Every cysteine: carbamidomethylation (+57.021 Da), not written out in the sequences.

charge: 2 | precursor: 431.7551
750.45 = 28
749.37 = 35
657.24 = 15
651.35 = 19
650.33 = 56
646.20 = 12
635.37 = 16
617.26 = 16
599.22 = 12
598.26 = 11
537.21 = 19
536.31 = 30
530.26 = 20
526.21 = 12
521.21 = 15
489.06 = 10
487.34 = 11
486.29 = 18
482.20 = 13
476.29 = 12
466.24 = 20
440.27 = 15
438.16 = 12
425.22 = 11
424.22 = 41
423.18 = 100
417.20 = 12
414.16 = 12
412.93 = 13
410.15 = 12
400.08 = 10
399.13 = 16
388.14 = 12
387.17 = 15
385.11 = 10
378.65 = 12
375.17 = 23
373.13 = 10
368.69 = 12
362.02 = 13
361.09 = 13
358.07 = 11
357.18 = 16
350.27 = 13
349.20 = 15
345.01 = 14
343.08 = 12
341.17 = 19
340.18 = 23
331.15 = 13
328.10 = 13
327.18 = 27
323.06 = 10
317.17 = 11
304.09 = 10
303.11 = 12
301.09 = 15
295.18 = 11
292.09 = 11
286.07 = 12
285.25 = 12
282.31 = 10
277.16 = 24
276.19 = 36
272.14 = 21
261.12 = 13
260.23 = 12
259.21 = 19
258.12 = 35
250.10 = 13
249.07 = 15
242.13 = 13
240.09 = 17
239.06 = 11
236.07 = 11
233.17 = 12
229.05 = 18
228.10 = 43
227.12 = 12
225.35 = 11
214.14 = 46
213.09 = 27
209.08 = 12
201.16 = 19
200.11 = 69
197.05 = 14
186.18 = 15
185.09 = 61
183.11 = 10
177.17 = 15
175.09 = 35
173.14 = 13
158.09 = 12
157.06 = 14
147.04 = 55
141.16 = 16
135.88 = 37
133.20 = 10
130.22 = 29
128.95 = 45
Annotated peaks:
mz,ion
147.04,y1 +K
276.19,y2 +E
536.31,y4 +IF
650.33,y5 +N
749.37,y6 +V
213.09,b2 +IV
327.18,b3 +N
440.27,b4 +I
185.09,a2
651.35,y5 iso1
Match: IVNIFEK, 99%
Molecular formula: C41H67N9O11; Matched intensity: 18%; Protein: Polysaccharide pyruvyl transferase domain-containing protein (Tery_0147, Q11A32); Location: 125-131; Species: Trichodesmium erythraeum; Measured neutral mass: 861.496 Da

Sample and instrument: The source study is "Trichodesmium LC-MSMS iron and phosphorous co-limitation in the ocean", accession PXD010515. Sampled organism(s): Trichodesmium erythraeum IMS101. The sample: strain: IMS101. Proteins were digested with trypsin. Recorded on Orbitrap Fusion. Low-resolution MS/MS; allow 0.5 m/z on fragment masses.